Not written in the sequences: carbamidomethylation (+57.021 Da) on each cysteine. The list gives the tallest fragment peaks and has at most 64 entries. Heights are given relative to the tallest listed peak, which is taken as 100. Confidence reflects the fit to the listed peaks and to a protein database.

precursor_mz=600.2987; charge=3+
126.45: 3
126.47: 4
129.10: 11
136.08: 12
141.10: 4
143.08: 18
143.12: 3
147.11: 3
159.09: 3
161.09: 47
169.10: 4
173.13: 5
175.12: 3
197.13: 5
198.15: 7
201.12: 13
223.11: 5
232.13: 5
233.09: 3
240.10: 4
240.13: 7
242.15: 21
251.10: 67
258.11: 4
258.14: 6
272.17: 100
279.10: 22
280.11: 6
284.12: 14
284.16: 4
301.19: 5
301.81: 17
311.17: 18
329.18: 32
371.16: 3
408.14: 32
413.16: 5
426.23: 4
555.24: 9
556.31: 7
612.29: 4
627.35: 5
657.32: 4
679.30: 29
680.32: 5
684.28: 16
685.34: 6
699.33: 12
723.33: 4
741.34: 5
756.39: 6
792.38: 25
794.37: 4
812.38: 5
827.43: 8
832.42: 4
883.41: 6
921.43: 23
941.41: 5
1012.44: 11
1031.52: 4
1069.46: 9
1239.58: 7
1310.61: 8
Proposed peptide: AGLSPADEAAEKEQVAAAA
Estimated probability: 0.99
PTMs: none
Theoretical neutral mass: 1797.8745 Da
Error: -0.1 ppm
Share of listed intensity explained: 32%
Species: Sordaria macrospora
Residues the ladder does not order: A1-L3, A6-D7, K12-Q14, V15-A16
Explained peaks:
143.08	y2-H2O
161.09	y2
232.13	y3
240.13	int(GLS-H2O)
242.15	b3
258.14	int(GLS)
284.12	int(PAD)
301.19	a4
311.17	b4-H2O
329.18	b4
371.16	int(SPAD)
413.16	int(PADE)
426.23	b5
555.24	int(PADEAA)
612.29	b7
699.33	b14++
723.33	b8-H2O
741.34	b8
794.37	b9-H2O
812.38	b9
883.41	b10
1012.44	b11

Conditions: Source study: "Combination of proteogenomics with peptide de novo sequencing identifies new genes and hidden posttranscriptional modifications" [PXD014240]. organism=Sordaria macrospora. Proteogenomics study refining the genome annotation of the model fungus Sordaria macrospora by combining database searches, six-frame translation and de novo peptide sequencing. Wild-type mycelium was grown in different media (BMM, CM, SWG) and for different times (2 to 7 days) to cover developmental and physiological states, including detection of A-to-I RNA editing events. Recorded for this sample: strain: R19027 (wild type); genotype: wild type; genome: PRJNA391581; material: mycelium; time: 7 days; medium: BMM liquid medium; method: trypsin digestion, pH 8. The peptides come from proteins digested with trypsin.